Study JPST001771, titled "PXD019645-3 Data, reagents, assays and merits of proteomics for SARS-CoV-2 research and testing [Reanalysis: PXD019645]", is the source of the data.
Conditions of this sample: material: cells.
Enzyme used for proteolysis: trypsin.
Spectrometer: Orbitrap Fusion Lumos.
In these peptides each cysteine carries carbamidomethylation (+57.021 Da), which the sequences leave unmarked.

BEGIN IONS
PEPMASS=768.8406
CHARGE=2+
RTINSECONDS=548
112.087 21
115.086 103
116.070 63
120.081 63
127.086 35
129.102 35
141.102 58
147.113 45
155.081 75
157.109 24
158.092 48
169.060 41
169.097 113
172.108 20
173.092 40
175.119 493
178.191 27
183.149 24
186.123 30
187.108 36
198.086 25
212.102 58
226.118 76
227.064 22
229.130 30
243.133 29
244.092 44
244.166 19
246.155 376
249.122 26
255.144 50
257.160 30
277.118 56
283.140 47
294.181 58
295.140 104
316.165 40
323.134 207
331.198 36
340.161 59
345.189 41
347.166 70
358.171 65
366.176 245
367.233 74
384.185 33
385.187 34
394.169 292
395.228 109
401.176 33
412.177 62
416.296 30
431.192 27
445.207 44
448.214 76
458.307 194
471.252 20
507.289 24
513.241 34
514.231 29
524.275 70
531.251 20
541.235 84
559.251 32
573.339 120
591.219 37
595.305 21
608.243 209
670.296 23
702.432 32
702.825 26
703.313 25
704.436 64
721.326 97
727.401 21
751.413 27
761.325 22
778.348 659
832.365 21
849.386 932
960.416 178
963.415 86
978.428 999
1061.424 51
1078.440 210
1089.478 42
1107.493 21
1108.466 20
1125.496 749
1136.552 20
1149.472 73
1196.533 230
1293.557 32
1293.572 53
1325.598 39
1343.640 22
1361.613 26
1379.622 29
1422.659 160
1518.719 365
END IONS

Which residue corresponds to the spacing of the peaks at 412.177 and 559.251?
Observed 147.074, residue mass 147.068, matched to phenylalanine (F).

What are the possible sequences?
EGGPAFEAGLCTGDR
Estimated probability: 99%

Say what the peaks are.
112.087 → Imm-R-NH3
120.081 → Imm-F
127.086 → GP-CO internal
141.102 → PA-CO internal
155.081 → GP internal
157.109 → y1-H2O+
158.092 → y1-NH3+
169.060 → b2-H2O+
169.097 → PA internal
175.119 → y1+
212.102 → GGP internal
226.118 → GPA internal
244.092 → b3+
249.122 → FE-CO internal
277.118 → FE internal
283.140 → GGPA internal
316.165 → PAF internal
323.134 → b4-H2O+
347.166 → y3+
384.185 → a5+
394.169 → b5-H2O+
412.177 → b5+
431.192 → y4-NH3+
445.207 → PAFE internal
448.214 → y4+
531.251 → a6+
541.235 → b6-H2O+
559.251 → b6+
591.219 → y5-NH3+
608.243 → y5+
703.313 → y6-H2O+
721.326 → y6+
761.325 → y7-NH3+
778.348 → y7+
832.365 → y8-NH3+
849.386 → y8+
960.416 → y9-H2O+
978.428 → y9+
1107.493 → y10-H2O+
1108.466 → y10-NH3+
1125.496 → y10+
1196.533 → y11+

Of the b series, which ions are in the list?
b3, b5 and b6.